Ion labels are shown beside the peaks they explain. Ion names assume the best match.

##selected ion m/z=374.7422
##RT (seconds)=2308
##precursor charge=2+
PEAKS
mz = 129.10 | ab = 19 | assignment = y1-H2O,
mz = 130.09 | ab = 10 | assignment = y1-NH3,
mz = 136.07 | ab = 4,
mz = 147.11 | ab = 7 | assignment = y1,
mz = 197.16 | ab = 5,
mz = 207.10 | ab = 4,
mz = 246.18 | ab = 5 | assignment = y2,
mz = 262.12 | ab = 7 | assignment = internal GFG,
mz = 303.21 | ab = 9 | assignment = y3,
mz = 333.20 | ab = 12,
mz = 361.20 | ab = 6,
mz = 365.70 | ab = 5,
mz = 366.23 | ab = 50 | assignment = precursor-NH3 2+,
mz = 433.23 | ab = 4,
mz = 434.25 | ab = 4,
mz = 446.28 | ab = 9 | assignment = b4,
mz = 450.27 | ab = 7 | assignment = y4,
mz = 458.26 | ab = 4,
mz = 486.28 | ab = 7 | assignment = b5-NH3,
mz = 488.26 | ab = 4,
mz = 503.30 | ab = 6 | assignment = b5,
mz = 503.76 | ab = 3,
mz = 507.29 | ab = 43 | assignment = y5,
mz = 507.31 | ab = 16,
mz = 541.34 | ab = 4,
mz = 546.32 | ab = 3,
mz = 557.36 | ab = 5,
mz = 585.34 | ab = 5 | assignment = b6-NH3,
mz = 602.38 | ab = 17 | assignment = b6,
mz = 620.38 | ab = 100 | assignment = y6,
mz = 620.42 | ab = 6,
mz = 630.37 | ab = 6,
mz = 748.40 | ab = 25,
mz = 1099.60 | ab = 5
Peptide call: KLGFGVK
Confidence: secure, 99%
Modifications: none; Molecular formula: C36H61N9O8; Theoretical neutral mass: 747.4643 Da; Precursor error: +7.4 ppm; Matched intensity: 70%; Backbone bonds with an ion: 6 of 6

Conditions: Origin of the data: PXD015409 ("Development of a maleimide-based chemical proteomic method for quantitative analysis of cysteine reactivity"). Origin (species): Chlamydomonas reinhardtii. Sample details: strain: CC-2895 6145c mt-; genotype: wild type; material: cells; medium: Tris-acetate-phosphate (TAP); time: mid-log phase; treatment: N-propargylmaleimide labelling. Proteolytic enzyme: trypsin. Acquired on TripleTOF 5600.